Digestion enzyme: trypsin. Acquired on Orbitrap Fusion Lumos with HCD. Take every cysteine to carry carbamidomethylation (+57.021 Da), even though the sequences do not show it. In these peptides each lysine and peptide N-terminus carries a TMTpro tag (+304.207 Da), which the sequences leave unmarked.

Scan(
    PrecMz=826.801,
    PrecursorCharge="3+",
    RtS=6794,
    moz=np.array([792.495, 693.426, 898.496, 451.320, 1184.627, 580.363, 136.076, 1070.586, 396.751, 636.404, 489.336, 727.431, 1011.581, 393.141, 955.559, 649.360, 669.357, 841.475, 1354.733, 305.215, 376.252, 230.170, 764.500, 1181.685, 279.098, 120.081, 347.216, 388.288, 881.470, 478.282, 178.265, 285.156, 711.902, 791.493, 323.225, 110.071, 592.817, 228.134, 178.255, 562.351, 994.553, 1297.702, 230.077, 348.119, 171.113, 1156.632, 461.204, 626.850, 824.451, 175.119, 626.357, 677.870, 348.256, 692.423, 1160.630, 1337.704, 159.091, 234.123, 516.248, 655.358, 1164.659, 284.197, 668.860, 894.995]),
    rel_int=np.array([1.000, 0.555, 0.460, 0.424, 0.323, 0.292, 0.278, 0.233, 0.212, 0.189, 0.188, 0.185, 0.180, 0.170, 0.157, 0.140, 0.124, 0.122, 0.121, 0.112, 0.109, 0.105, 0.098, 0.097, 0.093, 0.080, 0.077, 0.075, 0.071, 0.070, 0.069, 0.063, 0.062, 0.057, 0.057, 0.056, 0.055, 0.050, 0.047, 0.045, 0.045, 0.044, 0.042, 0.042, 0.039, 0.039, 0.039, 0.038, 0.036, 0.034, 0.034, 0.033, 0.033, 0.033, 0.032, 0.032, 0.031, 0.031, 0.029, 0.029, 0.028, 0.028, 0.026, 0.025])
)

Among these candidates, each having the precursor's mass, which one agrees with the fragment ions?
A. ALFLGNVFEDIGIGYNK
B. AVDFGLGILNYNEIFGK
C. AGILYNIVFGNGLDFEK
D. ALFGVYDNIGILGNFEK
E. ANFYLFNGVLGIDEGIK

Option D. The number of matched b and y ions is 6 for A, 3 for B, 6 for C, 17 for D and 2 for E.

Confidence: 0.99
Fragment assignments: F immonium at 120.081 | Y immonium at 136.076 | int. IG at 171.113 | int. NI at 228.134 | int. DN at 230.077 | int. YD at 279.098 | int. IGI at 284.197 | int. NIG at 285.156 | cleaved tag at 305.215 | a1 at 348.256 | b1 at 376.252 | int. YDN at 393.141 | y1 at 451.320 | b2 at 489.336 | y2-H2O at 562.351 | y2 at 580.363 | b3 at 636.404 | b4 at 693.426 | y3 at 727.431 | a5 at 764.500 | b5 at 792.495 | y4-NH3 at 824.451 | y4 at 841.475 | y5-NH3 at 881.470 | y5 at 898.496 | b6 at 955.559 | y6-NH3 at 994.553 | y6 at 1011.581 | b7 at 1070.586 | a8 at 1156.632 | y8-NH3 at 1164.659 | y8 at 1181.685 | b8 at 1184.627 | b9 at 1297.702 | b10-NH3 at 1337.704 | b10 at 1354.733